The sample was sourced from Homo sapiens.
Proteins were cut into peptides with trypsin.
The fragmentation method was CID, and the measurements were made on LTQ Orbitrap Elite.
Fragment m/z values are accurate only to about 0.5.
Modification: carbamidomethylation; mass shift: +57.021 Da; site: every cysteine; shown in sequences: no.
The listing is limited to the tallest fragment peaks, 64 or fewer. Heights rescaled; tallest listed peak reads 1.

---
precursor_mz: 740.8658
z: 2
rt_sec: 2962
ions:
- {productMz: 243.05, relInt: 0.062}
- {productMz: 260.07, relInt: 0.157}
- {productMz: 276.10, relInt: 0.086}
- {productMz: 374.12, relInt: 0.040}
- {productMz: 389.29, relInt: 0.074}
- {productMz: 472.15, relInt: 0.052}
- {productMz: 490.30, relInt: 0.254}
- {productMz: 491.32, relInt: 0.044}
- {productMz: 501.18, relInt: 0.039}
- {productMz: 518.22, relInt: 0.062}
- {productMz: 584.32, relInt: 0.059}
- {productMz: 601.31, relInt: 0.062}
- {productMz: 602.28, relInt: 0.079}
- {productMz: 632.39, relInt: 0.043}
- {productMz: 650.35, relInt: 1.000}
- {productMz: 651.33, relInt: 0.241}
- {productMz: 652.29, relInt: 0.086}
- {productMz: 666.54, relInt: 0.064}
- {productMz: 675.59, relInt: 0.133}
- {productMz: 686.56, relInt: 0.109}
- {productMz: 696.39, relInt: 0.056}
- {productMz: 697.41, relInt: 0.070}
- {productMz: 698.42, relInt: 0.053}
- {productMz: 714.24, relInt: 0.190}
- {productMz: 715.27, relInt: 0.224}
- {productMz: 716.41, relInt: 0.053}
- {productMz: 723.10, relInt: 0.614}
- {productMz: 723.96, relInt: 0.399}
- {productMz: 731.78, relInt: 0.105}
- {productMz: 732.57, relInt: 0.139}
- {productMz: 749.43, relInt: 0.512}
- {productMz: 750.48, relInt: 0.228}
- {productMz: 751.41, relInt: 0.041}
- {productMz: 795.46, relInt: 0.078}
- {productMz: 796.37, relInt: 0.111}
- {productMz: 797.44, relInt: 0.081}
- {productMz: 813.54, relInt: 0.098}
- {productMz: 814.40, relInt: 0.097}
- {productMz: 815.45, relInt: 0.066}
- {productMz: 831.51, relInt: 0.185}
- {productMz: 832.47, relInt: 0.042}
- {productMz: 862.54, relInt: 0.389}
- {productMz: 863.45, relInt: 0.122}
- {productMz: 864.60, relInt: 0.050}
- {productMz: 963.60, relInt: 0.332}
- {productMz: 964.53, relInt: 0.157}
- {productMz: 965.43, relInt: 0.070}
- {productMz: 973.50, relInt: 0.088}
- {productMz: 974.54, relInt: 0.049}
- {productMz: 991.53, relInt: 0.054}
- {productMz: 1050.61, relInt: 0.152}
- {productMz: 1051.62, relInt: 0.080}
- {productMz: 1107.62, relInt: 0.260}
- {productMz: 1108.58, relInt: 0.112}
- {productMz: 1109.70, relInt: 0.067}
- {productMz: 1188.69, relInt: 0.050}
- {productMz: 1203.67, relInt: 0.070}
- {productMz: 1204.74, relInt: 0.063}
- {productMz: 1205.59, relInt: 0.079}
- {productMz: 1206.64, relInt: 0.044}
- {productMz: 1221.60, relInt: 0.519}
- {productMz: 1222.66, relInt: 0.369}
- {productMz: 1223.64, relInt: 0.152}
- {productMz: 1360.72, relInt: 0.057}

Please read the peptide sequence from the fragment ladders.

For the precursor at m/z 740.8658 in charge state 2+, the neutral mass is 1479.717 Da.

Series: y; read from: C-terminus; start: water plus a proton (19.018):
y2 276.10: +257.08 = a gap that may be A + W, or C(+57.02) + P, or E + K/Q, or R + T (this step gives no order)
y3 389.29: +113.19 = L/I
y4 490.30: +101.01 = T
y5 650.35: +160.05 = C(+57.02)
y6 749.43: +99.08 = V
y7 862.54: +113.11 = L/I
y8 963.60: +101.06 = T
y9 1050.61: +87.01 = S
y10 1107.62: +57.01 = G
y11 1221.60: +113.98 = N
Last y ion to MH+: 259.12 = a gap that may be C(+57.02) + V, or K/Q + M (this step gives no order)

b ladder from the N-terminus, baseline proton = 1.007:
b2 260.07: +259.06 = a gap that may be C(+57.02) + V, or K/Q + M (this step gives no order)
b3 374.12: +114.05 = N
b5 518.22: +144.10 = a gap that may be G + S (this step gives no order)
b 831.51: +313.29 = an open gap
b 991.53: +160.02 = C(+57.02)
b 1205.59: +214.06 = a gap that may be D + V, or L/I + T (this step gives no order)
Final b -> MH+ less water: 257.12 = a gap that may be A + W, or C(+57.02) + P, or E + K/Q, or R + T (this step gives no order)

Combined: <259.06>NGSTLVCTL<257.08>. These steps give only the mass of each gap. Mass does not tell L from I, so L stands for either.

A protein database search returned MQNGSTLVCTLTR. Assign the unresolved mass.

The gap of 259.06 is MQ, calculated 259.099.
The gap of 257.08 is TR, calculated 257.149.
The peptide's calculated mass is 1479.717 Da.

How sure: 99%
Peak identities: b2-NH3 243.05; b2 260.07; y2 276.10; b3 374.12; y3 389.29; y4 490.30; y4 iso1 491.32; b5-NH3 501.18; b5 518.22; b6-H2O 601.31; b6-NH3 602.28; y5-H2O 632.39; y5 650.35; y5 iso1 651.33; y12 2+ 675.59; b7-NH3 715.27; b7-NH3 iso1 716.41; prec-H2O 2+ 731.78; y6 749.43; y6 iso1 750.48; b8-H2O 813.54; b8 831.51; b8 iso1 832.47; y7 862.54; y7 iso1 863.45; y8 963.60; y8 iso1 964.53; b9-H2O 973.50; b9 991.53; y9 1050.61; y9 iso1 1051.62; y10 1107.62; y10 iso1 1108.58; b11-NH3 1188.69; y11-H2O 1203.67; y11-H2O iso1 1204.74; b11 1205.59; b11 iso1 1206.64; y11 1221.60; y11 iso1 1222.66